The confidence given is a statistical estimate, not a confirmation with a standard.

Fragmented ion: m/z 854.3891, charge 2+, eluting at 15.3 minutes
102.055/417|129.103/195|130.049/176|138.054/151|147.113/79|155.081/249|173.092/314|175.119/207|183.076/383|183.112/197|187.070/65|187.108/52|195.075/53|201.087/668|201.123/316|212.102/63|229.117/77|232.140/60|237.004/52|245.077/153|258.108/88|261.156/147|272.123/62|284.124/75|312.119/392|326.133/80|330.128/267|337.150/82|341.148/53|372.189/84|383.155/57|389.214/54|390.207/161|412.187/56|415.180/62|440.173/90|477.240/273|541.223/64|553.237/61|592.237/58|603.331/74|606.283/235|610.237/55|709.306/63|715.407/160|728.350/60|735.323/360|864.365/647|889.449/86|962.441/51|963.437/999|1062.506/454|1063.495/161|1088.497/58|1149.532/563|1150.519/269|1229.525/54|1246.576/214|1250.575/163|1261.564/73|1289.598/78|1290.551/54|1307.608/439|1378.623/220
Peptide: EAEAGTSVVQ[Deamidated]EESSAGR [99%]
Mods: deamidation on Q10 | Chemical formula: C67H110N20O32 | Monoisotopic mass: 1706.7595 Da | Error: +2.4 ppm | Backbone bonds with an ion: 14 of 16 | From protein: PHD finger protein 24 (PHF24, Q9UPV7) | Species: Homo sapiens | Order not shown by the fragments: E1-A2, S14-A15
Assigned peaks: [(175.119, "y1"), (232.140, "y2"), (390.207, "y4"), (477.240, "y5"), (606.283, "y6"), (735.323, "y7"), (864.365, "y8"), (963.437, "y9"), (1062.506, "y10"), (1149.532, "y11"), (1250.575, "y12"), (1307.608, "y13"), (1378.623, "y14"), (201.087, "b2"), (330.128, "b3"), (1289.598, "y13-H2O"), (183.076, "b2-H2O"), (312.119, "b3-H2O"), (383.155, "b4-H2O"), (440.173, "b5-H2O"), (541.223, "b6-H2O"), (102.055, "a1"), (173.092, "a2"), (187.108, "int(SV)"), (201.123, "int(VQ[Deamidated]-CO)"), (229.117, "int(VQ[Deamidated])"), (258.108, "int(EAG)"), (272.123, "int(AEA)")]

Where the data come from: Organism(s): Homo sapiens. Conditions of this sample: run type: fraction series; material: post-mortem brain tissue; clinical group: dementia; fraction: ERLIC fraction 13. Protease used: trypsin. The method of fragmentation was HCD.